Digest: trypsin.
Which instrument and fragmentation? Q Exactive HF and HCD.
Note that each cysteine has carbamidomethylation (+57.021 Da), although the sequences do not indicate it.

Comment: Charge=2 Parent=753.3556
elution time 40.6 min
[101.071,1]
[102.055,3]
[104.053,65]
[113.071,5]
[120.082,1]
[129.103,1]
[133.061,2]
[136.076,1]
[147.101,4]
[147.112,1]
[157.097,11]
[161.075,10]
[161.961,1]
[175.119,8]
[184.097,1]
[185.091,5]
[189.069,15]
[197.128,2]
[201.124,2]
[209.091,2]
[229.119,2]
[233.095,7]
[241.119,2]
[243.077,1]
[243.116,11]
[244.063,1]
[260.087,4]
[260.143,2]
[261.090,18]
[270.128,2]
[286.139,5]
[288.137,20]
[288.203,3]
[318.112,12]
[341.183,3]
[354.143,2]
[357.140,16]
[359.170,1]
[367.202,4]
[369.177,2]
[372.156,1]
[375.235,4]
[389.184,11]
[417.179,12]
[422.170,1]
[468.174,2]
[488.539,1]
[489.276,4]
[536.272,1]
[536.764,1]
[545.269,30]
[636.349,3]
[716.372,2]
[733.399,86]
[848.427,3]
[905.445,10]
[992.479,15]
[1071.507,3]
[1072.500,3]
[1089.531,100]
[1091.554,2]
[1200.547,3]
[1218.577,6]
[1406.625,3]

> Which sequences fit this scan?
VGMEPSGDPFNSIR, 99%

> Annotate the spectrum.
  102.06 imm. E
  104.05 imm. M
  120.08 imm. F
  129.10 a2+
  157.10 b2+
  161.08 internal GM-CO
  175.12 y1+
  185.09 internal PS
  189.07 internal GM
  201.12 internal SI
  233.10 internal ME-CO
  243.08 internal ME-H2O
  260.09 internal SGD
  260.14 a3+
  261.09 internal ME
  270.13 b3-H2O+
  288.14 b3+
  288.20 y2+
  318.11 internal GME
  357.14 internal PSGD
  359.17 internal PFN
  375.24 y3+
  389.18 a4+
  417.18 b4+
  489.28 y4+
  545.27 y10++
  636.35 y5+
  716.37 y6-NH3+
  733.40 y6+
  848.43 y7+
  905.45 y8+
  992.48 y9+
  1072.50 y10-NH3+
  1089.53 y10+
  1218.58 y11+
  1406.63 y13+

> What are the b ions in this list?
b2, b3 and b4.